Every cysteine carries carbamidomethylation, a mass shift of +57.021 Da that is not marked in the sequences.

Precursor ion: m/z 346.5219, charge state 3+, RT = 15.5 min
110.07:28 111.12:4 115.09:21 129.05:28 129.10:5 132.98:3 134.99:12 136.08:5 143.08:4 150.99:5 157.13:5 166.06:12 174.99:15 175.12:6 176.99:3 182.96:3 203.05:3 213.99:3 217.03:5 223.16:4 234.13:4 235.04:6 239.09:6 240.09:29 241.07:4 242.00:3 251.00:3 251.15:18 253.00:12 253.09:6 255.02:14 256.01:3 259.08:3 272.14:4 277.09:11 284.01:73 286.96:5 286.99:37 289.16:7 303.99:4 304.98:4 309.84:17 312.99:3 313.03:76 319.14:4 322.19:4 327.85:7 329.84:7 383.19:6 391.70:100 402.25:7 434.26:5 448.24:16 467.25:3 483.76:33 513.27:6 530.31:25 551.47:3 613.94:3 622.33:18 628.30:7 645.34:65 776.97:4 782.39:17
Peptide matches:
1. AALHDQLNR, 0.99
PTMs: none | Molecular formula: C43H72N16O14 | Precursor mass error: +2.4 ppm | Matched intensity: 44% | Source protein: snRNA-activating protein complex subunit 5 (SNAPC5, O75971) | Protein positions: 20-28 | Observed mass: 1036.544 Da
Matched peaks:
- 110.07: H immonium
- 115.09: a2
- 143.08: b2
- 175.12: y1
- 223.16: internal-LH-CO
- 251.15: internal-LH
- 253.09: internal-HD
- 272.14: y2-NH3
- 289.16: y2
- 322.19: internal-ALH
- 383.19: y6-NH3++
- 391.70: y6++
- 402.25: y3
- 448.24: y7++
- 483.76: y8++
- 530.31: y4
- 628.30: y5-NH3
- 645.34: y5
- 782.39: y6

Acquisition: The sample was taken from Homo sapiens. The proteins were cleaved with trypsin. Fragmentation | HCD.